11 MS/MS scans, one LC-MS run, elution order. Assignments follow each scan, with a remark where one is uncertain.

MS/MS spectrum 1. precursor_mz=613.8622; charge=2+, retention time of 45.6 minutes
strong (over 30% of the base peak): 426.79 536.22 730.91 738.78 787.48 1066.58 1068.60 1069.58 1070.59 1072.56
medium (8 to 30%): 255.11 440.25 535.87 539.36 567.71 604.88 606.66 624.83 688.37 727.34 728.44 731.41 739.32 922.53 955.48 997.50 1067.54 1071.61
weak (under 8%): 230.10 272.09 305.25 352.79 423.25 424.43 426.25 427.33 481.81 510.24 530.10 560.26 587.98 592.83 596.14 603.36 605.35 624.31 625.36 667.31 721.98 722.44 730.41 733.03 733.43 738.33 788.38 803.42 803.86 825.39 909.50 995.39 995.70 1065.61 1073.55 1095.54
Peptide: (tmtpro)-PSAQVPAPR
Certainty: good, 90%
Monoisotopic mass: 1225.7104 Da
Assigned peaks: 255.11: y2-NH3; 272.09: y2; 423.25: y4-NH3; 440.25: y4; 539.36: y5; 560.26: b3; 604.88: parent-H2O++; 667.31: y6; 688.37: b4; 738.33: y7; 787.48: b5; 788.38: b5 13C; 825.39: y8; 955.48: b7

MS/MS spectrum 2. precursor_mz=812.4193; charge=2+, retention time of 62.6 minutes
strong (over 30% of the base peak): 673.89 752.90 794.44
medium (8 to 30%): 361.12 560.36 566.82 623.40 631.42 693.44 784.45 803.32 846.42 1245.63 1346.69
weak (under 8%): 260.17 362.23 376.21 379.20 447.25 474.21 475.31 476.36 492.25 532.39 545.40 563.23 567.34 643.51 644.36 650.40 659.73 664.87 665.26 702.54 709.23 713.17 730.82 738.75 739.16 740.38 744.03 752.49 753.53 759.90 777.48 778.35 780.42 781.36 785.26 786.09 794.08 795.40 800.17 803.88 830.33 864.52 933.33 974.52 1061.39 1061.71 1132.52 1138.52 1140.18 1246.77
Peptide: (tmtpro)-ANC(cam)PVSQALTGTT
Certainty: firm, 99%
Monoisotopic mass: 1622.8259 Da
Assigned peaks: 260.17: y3-H2O; 361.12: y4-H2O; 362.23: y4-H2O 13C; 376.21: b1; 379.20: y4; 492.25: y5; 563.23: y6; 650.40: b3; 803.32: parent-H2O++; 846.42: b5; 933.33: b6; 974.52: y10; 1061.39: b7; 1132.52: b8; 1245.63: b9; 1246.77: b9 13C; 1346.69: b10

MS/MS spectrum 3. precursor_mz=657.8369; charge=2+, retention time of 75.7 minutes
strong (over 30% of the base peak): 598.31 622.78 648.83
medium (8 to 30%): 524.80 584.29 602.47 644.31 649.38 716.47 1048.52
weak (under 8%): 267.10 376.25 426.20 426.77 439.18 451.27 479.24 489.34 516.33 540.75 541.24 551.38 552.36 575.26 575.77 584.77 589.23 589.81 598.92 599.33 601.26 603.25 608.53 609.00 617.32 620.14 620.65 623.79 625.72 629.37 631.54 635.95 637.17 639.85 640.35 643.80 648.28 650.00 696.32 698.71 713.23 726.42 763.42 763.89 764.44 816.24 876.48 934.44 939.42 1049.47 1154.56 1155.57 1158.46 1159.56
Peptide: (tmtpro)-ALLNC(cam)DGFT
Certainty: firm, 99%
Monoisotopic mass: 1313.6610 Da
Assigned peaks: 267.10: y2; 376.25: b1; 439.18: y4; 489.34: b2; 584.29: b3-H2O; 602.47: b3; 648.83: parent-H2O++; 696.32: y6-NH3; 713.23: y6; 716.47: b4; 876.48: b5; 1048.52: b7; 1049.47: b7 13C

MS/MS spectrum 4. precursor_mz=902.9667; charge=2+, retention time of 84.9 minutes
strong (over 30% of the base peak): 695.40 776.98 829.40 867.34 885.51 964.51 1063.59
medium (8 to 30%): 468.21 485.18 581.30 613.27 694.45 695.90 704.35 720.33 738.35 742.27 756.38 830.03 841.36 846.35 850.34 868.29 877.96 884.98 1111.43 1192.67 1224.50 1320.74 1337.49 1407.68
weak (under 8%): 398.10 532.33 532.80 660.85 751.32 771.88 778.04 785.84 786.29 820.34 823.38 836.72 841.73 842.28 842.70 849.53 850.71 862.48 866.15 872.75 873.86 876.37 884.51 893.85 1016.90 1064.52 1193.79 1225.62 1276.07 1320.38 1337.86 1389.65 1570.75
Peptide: (tmtpro)-YLIGNVVEQSYSE
Certainty: firm, 99%
Monoisotopic mass: 1803.9215 Da
Assigned peaks: 398.10: y3; 468.21: b1; 485.18: y4; 581.30: b2; 613.27: y5; 694.45: b3; 742.27: y6; 751.32: b4; 823.38: y7-H2O; 841.36: y7; 893.85: parent-H2O++; 964.51: b6; 1063.59: b7; 1064.52: b7 13C; 1111.43: y10; 1192.67: b8; 1193.79: b8 13C; 1224.50: y11; 1225.62: y11 13C; 1320.74: b9; 1389.65: b10-H2O; 1407.68: b10; 1570.75: b11

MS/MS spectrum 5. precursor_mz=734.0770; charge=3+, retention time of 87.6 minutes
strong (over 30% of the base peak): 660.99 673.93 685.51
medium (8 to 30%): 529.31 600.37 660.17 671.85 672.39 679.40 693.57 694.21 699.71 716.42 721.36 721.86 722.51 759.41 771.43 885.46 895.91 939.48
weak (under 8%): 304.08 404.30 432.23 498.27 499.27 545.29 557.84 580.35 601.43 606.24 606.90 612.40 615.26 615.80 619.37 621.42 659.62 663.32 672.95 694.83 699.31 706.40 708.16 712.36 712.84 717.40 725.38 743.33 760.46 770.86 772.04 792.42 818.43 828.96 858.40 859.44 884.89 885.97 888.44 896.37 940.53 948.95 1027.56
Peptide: (tmtpro)-VPVPTGSATDLVVDLQRE
Certainty: good, 90%
Monoisotopic mass: 2199.2072 Da
Assigned peaks: 304.08: y2; 404.30: b1; 432.23: y3; 545.29: y4; 600.37: b3; 601.43: b3 13C; 660.17: y5; 671.85: b11++; 679.40: b4-H2O; 721.86: b12++; 759.41: y6; 760.46: y6 13C; 771.43: b13++; 858.40: y7; 859.44: y7 13C; 885.46: b15++

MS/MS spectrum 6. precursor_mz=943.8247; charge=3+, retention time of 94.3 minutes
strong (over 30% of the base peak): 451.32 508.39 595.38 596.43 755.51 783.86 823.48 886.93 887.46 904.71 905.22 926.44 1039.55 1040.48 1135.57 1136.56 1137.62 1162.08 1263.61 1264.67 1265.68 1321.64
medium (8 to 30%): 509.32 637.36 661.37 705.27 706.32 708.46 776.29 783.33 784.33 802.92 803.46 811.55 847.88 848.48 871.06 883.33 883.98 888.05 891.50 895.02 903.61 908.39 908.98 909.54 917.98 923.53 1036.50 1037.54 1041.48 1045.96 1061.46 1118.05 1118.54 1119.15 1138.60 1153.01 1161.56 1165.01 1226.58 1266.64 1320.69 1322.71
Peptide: LVSYAFAGVEPEVMGYGPIPATEK(tmtpro)
Certainty: tentative, 40%
Assigned peaks: 451.32: y1; 776.29: b15++; 783.86: y12++; 848.48: y13++ or b16-H2O++; 908.39: b9; 1039.55: y17++ or b20++; 1263.61: b12

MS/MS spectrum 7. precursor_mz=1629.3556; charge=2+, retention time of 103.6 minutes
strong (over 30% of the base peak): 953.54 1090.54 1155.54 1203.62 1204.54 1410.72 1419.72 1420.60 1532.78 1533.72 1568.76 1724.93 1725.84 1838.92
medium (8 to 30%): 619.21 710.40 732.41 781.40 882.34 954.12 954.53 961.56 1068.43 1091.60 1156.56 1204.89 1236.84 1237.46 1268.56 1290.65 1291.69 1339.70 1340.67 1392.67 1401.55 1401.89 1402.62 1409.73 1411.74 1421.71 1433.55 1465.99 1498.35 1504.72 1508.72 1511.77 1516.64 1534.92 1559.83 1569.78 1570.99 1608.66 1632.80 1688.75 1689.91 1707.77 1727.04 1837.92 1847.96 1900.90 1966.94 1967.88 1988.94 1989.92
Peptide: (tmtpro)-QADITQEISEIVGGTAALSDATAGSDK(tmtpro) at M+1
Certainty: firm, 99%
Monoisotopic mass: 3255.6967 Da
Assigned peaks: 619.21: b3; 710.40: y4; 732.41: b4; 781.40: y5; 882.34: y6; 953.54: y7; 961.56: b6; 1068.43: y8; 1090.54: b7; 1091.60: b7 13C; 1155.54: y9; 1156.56: y9 13C; 1203.62: b8; 1204.54: b8 13C; 1268.56: y10; 1290.65: b9; 1291.69: b9 13C; 1339.70: y11; 1340.67: y11 13C; 1392.67: y12-H2O; 1410.72: y12; 1411.74: y12 13C; 1419.72: b10; 1504.72: a11; 1511.77: y13; 1532.78: b11; 1568.76: y14; 1569.78: y14 13C; 1688.75: b13; 1689.91: b13 13C; 1724.93: y16; 1837.92: y17; 1900.90: b16-NH3; 1966.94: y18; 1967.88: y18 13C; 1988.94: b17

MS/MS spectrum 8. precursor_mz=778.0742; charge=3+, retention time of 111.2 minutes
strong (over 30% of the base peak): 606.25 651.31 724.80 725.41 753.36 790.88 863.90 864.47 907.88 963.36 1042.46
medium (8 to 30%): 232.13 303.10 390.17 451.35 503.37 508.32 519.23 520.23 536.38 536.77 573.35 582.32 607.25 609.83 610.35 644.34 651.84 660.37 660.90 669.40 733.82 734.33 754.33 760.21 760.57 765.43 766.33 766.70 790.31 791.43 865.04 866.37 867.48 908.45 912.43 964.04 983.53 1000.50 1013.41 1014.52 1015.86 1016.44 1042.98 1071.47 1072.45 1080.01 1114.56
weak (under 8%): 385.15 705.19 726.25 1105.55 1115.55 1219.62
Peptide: (tmtpro)-VVPDGLDAFTFLFSESAGR
Certainty: firm, 99%
Monoisotopic mass: 2331.2072 Da
Assigned peaks: 232.13: y2; 303.10: y3; 390.17: y4; 503.37: b2; 519.23: y5; 582.32: b3-H2O; 606.25: y6; 607.25: y6 13C; 609.83: b9++; 651.31: b10-H2O++; 660.37: b10++; 724.80: y13++; 733.82: b11++; 753.36: y7; 754.33: y7 13C; 790.88: b12++; 864.47: b13++; 866.37: y8; 907.88: b14++; 1000.50: b7; 1013.41: y9; 1080.01: b18++; 1114.56: y10; 1115.55: y10 13C

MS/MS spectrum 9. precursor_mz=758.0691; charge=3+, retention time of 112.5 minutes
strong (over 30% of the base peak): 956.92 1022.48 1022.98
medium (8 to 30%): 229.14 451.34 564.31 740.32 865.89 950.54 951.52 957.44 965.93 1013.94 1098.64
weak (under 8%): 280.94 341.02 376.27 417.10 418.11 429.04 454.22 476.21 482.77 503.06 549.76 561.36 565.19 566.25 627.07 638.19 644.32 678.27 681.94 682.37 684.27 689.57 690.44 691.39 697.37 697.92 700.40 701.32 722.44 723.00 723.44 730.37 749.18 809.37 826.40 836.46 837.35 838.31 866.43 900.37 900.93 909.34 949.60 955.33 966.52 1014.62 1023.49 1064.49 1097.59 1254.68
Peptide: (tmtpro)-AQAGQFGYNNDFLSLLPL
Certainty: tentative, 60%
Assigned peaks: 229.14: y2; 376.27: b1; 564.31: b8++ or y10-H2O++; 809.37: b12++; 865.89: b13++; 956.92: b15-H2O++; 965.93: b15++; 1013.94: b16-H2O++ or b16-NH3++; 1022.48: b16++

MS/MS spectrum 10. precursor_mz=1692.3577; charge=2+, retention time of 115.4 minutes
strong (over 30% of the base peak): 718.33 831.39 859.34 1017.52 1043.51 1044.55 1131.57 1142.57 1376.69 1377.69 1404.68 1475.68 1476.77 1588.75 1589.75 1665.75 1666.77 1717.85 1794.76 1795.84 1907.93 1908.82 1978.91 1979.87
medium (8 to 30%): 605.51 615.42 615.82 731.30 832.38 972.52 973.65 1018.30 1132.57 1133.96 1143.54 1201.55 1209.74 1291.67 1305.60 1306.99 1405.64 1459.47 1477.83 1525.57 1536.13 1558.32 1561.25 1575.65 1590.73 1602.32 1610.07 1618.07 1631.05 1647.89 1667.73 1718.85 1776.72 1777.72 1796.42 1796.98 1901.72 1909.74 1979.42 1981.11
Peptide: (tmtpro)-GDQILWNC(cam)LALEC(cam)EAYVAIEDIVIDR at M+1
Certainty: firm, 99%
Monoisotopic mass: 3381.6910 Da
Assigned peaks: 615.42: y5; 718.33: b4; 831.39: b5; 832.38: b5 13C; 859.34: y7; 972.52: y8; 973.65: y8 13C; 1017.52: b6; 1043.51: y9; 1044.55: y9 13C; 1131.57: b7; 1132.57: b7 13C; 1142.57: y10; 1143.54: y10 13C; 1291.67: b8; 1305.60: y11; 1376.69: y12; 1404.68: b9; 1405.64: b9 13C; 1475.68: b10; 1476.77: b10 13C; 1588.75: b11; 1589.75: b11 13C; 1665.75: y14; 1666.77: y14 13C; 1717.85: b12; 1718.85: b12 13C; 1776.72: y15-H2O; 1777.72: y15-H2O 13C; 1794.76: y15; 1907.93: y16; 1978.91: y17

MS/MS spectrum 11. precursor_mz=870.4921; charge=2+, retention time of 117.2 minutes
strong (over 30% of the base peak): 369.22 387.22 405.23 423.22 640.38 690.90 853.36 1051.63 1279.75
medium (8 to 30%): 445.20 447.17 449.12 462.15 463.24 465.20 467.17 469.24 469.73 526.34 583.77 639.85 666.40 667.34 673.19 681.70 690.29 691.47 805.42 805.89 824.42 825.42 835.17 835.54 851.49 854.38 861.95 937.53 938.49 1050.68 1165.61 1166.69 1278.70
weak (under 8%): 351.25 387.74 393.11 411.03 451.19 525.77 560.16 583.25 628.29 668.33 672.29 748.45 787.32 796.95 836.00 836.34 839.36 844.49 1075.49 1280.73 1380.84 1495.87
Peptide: (tmtpro)-TFISALLDITDNL
Certainty: fair, 80%
Assigned peaks: 445.20: y4-NH3; 462.15: y4; 666.40: b3; 672.29: y6-H2O; 673.19: y6-NH3; 690.29: y6; 824.42: b5; 937.53: b6; 1050.68: b7; 1165.61: b8; 1278.70: b9

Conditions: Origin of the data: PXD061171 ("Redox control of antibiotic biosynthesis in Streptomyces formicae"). The sample under study is from Streptomyces formicae. The sample: material: whole-cell biomass; medium: SFM agar; time: 5 days growth. Proteins were subjected to digestion with trypsin. How were the spectra acquired? On Orbitrap Eclipse, using CID. Expect fragment mass errors of up to 0.5 m/z.